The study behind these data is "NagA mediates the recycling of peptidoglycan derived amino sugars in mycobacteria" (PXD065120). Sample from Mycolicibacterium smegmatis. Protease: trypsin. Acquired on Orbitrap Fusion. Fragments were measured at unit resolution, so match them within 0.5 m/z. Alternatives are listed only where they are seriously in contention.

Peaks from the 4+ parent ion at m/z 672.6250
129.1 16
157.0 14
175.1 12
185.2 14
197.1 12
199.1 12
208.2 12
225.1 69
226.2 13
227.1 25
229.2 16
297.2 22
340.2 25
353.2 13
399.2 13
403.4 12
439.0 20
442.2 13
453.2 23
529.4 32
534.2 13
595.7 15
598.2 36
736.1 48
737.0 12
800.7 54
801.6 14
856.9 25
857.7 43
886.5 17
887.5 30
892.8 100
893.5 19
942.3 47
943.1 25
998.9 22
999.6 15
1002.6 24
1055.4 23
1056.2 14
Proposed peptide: SHKPELLVALEEFHALAGFRPVAR
Assignment confidence: 0.99
Molecular formula: C124H195N35O32 | Calculated mass: 2686.4707 Da | Mass error: +0.1 ppm | Matched intensity: 63% | Species: Mycolicibacterium smegmatis | Measured neutral mass: 2686.471 Da | Order not shown by the fragments: S1-H2, P4-E5, E12-H14, A15-R20, P21-A23
Ions assigned: y1-H2O 157.0; y1 175.1; a2 197.1; b2 225.1; y2-NH3 229.2; b3 353.2; b7++ 403.4; y4 442.2; y10++ 529.4; y14+++ 534.2; y16+++ 595.7; y5 or y11++ 598.2; y13++ 736.1; y14++ 800.7; y15++ 856.9; b8-H2O 886.5; b8-NH3 887.5; y16++ 892.8; y17++ 942.3; y18++ 998.9; y19++ 1055.4